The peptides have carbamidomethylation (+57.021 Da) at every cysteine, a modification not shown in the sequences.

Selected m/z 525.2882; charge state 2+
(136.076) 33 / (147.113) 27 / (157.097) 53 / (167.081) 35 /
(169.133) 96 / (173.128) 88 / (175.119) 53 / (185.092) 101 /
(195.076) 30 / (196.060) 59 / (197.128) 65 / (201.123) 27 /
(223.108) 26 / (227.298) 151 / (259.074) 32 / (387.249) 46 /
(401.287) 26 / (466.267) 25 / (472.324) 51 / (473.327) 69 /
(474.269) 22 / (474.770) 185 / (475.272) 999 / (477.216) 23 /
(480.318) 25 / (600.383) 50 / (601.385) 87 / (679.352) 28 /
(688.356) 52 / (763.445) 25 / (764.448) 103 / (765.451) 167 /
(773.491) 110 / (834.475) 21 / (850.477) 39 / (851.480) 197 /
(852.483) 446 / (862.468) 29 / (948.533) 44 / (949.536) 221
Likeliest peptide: EM[Oxidation]PAVLVFK
Estimated confidence: 0.90
PTMs: oxidation on M2 | Molecular formula: C49H80N10O13S | Theoretical neutral mass: 1048.5627 Da | Cleavages seen: 2 of 8 | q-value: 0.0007 | Protein match: Protein disulfide-isomerase TMX3 (TMX3, Q96JJ7) | Position in protein: 196-204 | Measured neutral mass: 1048.562 Da
Peak labels:
147.113,y1+
259.074,b2-H2O+
387.249,y7++
773.491,y7+
Probable co-eluting peptide: VPSYQALLR (2+, m/z 523.80): y1+ 175.119, b2+ 197.128, y3+ 401.287, y4+ 472.324, y5+ 600.383, y6+ 763.445, y7+ 850.477

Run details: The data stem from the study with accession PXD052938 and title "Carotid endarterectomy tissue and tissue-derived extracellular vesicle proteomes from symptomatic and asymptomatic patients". The material is from Homo sapiens. The enzyme used for digestion was trypsin. The fragmentation method was HCD, and the measurements were made on Orbitrap Exploris 480.